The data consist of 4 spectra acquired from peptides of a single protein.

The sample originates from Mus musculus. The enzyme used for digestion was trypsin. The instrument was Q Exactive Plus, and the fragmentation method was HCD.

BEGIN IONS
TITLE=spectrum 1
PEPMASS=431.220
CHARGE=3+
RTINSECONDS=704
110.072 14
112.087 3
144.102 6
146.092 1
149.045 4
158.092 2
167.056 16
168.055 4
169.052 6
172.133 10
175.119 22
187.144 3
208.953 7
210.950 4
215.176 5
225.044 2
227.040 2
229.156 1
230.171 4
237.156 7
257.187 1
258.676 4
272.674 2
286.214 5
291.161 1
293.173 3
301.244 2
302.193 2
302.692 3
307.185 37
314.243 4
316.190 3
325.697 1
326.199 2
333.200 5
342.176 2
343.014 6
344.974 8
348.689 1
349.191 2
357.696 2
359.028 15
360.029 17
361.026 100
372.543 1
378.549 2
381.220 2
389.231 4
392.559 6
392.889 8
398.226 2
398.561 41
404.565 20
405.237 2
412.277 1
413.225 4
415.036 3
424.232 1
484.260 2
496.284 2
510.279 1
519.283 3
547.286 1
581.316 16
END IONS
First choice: (tmt)-SRAS(ph)PATHR
P(correct): 98%
Also possible: -
Peak labels:
110.072 → imm H
112.087 → imm R-NH3
158.092 → y1-NH3
175.119 → y1
230.171 → intact tag
237.156 → b2(2+)
272.674 → b3(2+)
291.161 → y5(2+)
307.185 → b4-H3PO4(2+)
398.561 → precursor-H3PO4(3+)
413.225 → y3
484.260 → y4
510.279 → b8-H3PO4(2+)
581.316 → y5

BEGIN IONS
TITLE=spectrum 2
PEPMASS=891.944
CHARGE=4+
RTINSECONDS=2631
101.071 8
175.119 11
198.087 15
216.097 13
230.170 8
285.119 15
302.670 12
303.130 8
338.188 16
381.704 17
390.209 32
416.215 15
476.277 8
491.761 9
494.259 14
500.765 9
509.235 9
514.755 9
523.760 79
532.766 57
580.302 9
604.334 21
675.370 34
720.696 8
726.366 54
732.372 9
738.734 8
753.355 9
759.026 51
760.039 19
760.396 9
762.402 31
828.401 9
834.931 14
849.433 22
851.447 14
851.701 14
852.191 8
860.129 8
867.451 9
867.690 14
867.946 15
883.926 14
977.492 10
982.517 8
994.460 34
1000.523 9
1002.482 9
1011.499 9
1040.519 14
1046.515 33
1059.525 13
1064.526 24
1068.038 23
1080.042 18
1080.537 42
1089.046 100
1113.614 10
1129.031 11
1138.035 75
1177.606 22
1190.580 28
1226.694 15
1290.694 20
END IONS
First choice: (tmt)-M(ox)VQASSQSLLPPAQDRPRS(ph)PVPSAFSDQSR
P(correct): 99%
Also possible: -
Peak labels:
101.071 → imm Q
175.119 → y1
198.087 → int(SQ-H2O)
216.097 → int(SQ)
230.170 → intact tag
285.119 → int(SSQ-H2O)
303.130 → int(SSQ)
390.209 → y3
416.215 → int(SQSL)
476.277 → b2
509.235 → int(PPAQD)
604.334 → b3
675.370 → b4
759.026 → y20(3+)
762.402 → b5
834.931 → y15-H3PO4(2+)
849.433 → b6
867.451 → precursor-H3PO4(4+)
883.926 → y15(2+)
977.492 → b7
994.460 → y9
1000.523 → b8-CH4SO
1040.519 → y19-H3PO4(2+)
1046.515 → b8-H2O
1064.526 → b8
1089.046 → y20-H3PO4(2+)
1113.614 → b9-CH4SO
1129.031 → y20-H2O(2+)
1138.035 → y20(2+)
1177.606 → b9
1190.580 → y11
1226.694 → b10-CH4SO
1290.694 → b10

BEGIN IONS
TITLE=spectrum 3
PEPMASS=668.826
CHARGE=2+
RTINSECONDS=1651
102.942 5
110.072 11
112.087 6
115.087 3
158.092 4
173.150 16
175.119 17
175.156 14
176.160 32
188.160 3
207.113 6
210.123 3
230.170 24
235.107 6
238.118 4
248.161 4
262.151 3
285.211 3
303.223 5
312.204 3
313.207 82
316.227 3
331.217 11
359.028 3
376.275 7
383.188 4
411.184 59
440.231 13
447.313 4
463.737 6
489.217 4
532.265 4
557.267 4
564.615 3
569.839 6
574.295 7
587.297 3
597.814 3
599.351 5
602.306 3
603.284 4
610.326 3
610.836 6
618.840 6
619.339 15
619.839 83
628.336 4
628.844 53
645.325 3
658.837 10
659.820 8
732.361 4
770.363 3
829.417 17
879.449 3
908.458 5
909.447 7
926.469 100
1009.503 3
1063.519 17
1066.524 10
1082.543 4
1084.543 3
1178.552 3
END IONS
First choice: (tmt)-T(ph)PPSAPSQSR
P(correct): 99%
Also possible: -
Peak labels:
112.087 → imm R-NH3
158.092 → y1-NH3
175.119 → y1
230.170 → intact tag
262.151 → y2
383.188 → a1
411.184 → b1
463.737 → y9(2+)
557.267 → y5-NH3
574.295 → y5
619.839 → precursor-H3PO4(2+)
645.325 → y6
659.820 → precursor-H2O(2+)
732.361 → y7
829.417 → y8
908.458 → y9-H2O
909.447 → y9-NH3
926.469 → y9

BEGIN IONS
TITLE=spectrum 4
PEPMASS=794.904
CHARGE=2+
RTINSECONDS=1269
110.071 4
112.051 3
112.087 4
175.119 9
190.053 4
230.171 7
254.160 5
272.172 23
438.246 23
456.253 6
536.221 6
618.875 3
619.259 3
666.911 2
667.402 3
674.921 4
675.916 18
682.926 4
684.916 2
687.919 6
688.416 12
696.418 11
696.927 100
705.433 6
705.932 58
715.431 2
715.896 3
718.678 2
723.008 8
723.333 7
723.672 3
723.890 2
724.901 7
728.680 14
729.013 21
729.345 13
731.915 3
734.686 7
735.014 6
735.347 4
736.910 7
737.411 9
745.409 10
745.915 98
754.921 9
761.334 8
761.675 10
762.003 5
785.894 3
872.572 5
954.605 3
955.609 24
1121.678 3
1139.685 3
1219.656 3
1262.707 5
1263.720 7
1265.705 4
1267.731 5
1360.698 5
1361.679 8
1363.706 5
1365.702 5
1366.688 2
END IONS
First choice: (tmt)-RK(tmt)ET(ph)PS(ph)PR
P(correct): 99%
Also possible: -
Peak labels:
112.087 → imm R-NH3
175.119 → y1
230.171 → intact tag
254.160 → y2-H2O
272.172 → y2
438.246 → y4-H3PO4
536.221 → y4
619.259 → y5-H3PO4
745.915 → precursor-H3PO4(2+)
785.894 → precursor-H2O(2+)
872.572 → b3
955.609 → b4-H3PO4
1219.656 → b6-H3PO4

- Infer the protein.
  Serine/arginine repetitive matrix protein 2 (Srrm2, Q8BTI8).